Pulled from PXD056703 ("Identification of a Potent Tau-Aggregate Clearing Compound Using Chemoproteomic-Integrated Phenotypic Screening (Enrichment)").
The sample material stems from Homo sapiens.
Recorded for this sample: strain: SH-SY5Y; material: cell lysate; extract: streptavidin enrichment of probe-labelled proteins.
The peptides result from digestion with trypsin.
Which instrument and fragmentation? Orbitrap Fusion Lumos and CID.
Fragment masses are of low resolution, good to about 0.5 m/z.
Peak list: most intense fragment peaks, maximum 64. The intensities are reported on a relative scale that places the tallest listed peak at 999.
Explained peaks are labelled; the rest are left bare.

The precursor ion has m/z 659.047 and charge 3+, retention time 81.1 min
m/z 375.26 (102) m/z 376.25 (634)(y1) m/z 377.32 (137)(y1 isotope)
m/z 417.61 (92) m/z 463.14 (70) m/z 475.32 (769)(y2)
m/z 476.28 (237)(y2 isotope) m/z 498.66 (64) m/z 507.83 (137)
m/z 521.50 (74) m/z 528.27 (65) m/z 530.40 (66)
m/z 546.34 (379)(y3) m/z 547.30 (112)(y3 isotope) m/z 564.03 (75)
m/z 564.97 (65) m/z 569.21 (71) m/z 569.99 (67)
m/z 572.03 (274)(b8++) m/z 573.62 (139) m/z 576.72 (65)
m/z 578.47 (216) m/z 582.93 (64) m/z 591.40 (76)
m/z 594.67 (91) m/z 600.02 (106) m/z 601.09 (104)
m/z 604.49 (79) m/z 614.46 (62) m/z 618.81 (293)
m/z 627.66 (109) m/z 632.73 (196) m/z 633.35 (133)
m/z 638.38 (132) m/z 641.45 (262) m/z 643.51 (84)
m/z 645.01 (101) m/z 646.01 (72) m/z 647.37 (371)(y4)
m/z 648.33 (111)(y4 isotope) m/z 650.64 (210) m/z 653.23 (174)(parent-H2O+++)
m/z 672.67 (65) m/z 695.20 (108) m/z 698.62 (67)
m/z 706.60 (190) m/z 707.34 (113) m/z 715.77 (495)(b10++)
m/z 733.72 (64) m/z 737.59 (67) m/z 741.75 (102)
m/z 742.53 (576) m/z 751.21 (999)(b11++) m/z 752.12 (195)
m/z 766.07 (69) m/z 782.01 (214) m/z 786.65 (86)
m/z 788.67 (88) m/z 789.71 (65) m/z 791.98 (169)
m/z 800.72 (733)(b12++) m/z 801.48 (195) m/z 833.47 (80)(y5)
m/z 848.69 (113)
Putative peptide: LK(tmt)ENADLEWTAVK(tmt)
Confidence: firm, 98%
Chemical formula: C84[13C]8H149N19[15N]2O26; Theoretical neutral mass: 1974.1192 Da; Share of listed intensity explained: 47%; Bond coverage: 5 of 12; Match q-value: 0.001; From protein: Interleukin-1 receptor-associated kinase 1 (IRAK1, P51617); Protein positions: 241-253; Neutral mass: 1974.119 Da; Stretches of unproven order: L1-E8